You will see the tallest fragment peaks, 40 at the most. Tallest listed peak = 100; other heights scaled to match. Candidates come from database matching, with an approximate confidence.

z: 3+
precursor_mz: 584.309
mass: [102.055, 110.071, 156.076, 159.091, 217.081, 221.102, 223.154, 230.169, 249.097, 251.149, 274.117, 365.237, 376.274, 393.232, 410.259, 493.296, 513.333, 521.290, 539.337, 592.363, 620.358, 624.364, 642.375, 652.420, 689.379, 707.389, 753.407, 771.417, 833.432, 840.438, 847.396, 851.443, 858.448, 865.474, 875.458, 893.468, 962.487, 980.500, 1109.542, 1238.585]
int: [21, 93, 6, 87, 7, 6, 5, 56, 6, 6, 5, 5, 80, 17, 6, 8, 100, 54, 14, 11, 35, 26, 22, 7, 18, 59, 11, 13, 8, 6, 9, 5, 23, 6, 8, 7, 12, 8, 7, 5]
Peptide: [TMT6plex]-YQVSWSEEHK[TMT6plex]
Confidence: 99%
Calculated monoisotopic mass: 1749.9092 Da
Intensity explained: 91%
Fragment matches: 102.055 E immonium; 110.071 H immonium; 159.091 W immonium; 217.081 int(SE); 230.169 intact tag; 274.117 int(SW); 365.237 a1; 376.274 y1; 393.232 b1; 493.296 a2; 513.333 y2; 521.290 b2; 592.363 a3; 620.358 b3; 624.364 y3-H2O; 642.375 y3; 689.379 b4-H2O; 707.389 b4; 753.407 y4-H2O; 771.417 y4; 840.438 y5-H2O; 858.448 y5; 865.474 a5; 875.458 b5-H2O; 893.468 b5; 962.487 b6-H2O; 980.500 b6; 1109.542 b7; 1238.585 b8

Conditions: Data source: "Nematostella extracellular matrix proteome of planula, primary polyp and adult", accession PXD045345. The sample derives from Nematostella vectensis. Conditions of this sample: material: decellularized mesoglea (extracellular matrix). Protease: trypsin. Instrument = Q Exactive.